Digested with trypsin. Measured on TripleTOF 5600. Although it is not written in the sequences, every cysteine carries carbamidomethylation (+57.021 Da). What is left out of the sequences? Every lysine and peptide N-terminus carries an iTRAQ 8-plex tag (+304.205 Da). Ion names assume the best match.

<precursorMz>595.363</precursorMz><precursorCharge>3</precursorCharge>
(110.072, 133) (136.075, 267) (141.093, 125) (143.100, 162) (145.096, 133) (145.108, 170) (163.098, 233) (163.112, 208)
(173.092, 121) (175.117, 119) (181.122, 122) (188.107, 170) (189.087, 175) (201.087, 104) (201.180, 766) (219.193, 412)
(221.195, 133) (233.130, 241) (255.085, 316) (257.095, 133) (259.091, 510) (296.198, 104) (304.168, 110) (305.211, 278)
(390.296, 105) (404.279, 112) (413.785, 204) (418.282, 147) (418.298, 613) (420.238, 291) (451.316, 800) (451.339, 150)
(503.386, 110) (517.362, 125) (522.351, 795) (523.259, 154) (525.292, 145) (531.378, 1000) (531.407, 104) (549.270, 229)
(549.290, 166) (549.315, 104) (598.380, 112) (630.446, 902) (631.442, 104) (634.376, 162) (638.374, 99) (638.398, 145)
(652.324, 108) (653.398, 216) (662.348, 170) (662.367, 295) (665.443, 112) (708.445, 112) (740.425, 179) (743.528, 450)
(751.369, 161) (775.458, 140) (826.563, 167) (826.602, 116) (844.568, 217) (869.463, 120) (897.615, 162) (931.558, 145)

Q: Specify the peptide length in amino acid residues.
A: 11 amino acid residues.

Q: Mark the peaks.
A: 451.316 = y(1); 522.351 = y(2); 653.398 = y(3); 740.425 = y(4); 869.463 = y(5); 418.298 = b(1); 531.378 = b(2); 630.446 = b(3); 743.528 = b(4); 844.568 = b(5); 826.563 = b(5)-H2O; 897.615 = b(6)-H2O; 390.296 = a(1); 503.386 = a(2); 305.211 = cleaved tag

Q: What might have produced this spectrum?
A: LLVLTAESMAK [very strong]

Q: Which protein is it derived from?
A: Tubulin--tyrosine ligase-like protein 12 SET-like domain-containing protein (Ahy_A03g013834, A0A445DWA4), residues 67 to 77 (not unique: other genes encoding it, 1).